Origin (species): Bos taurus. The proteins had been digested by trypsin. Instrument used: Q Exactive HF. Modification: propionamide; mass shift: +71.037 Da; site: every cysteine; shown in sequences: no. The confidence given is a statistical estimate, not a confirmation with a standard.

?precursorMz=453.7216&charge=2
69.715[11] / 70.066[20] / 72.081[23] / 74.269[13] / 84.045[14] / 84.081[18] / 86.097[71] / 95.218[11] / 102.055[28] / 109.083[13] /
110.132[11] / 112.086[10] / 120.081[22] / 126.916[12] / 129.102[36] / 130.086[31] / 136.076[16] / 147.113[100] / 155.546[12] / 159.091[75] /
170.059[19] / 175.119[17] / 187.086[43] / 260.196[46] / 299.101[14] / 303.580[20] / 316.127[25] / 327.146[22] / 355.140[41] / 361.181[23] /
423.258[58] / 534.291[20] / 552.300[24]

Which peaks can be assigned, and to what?
ion	m/z
y1 +K	147.113
y2 +L	260.196
y3 +Y	423.258
y4 +E	552.300
b3 +(pyro)-QGW	355.140
y1-H2O	129.102
y1-NH3	130.086
y4-H2O	534.291
y5-NH3++	361.181
a1	84.045
a3	327.146
internal WE	316.127
imm(K-NH3)	84.081
imm(L/I)	86.097
imm(E)	102.055
imm(Y)	136.076
imm(W)	159.091

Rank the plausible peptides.
1. (pyro)-QGWEYLK	fairly confident

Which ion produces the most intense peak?
For m/z 147.113, the assignment is y1: the last residue (K), charge 1+.

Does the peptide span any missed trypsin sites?
Zero.

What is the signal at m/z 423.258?
You are looking at y3 at m/z 423.258, which corresponds to the last 3 residues (YLK), charge 1+.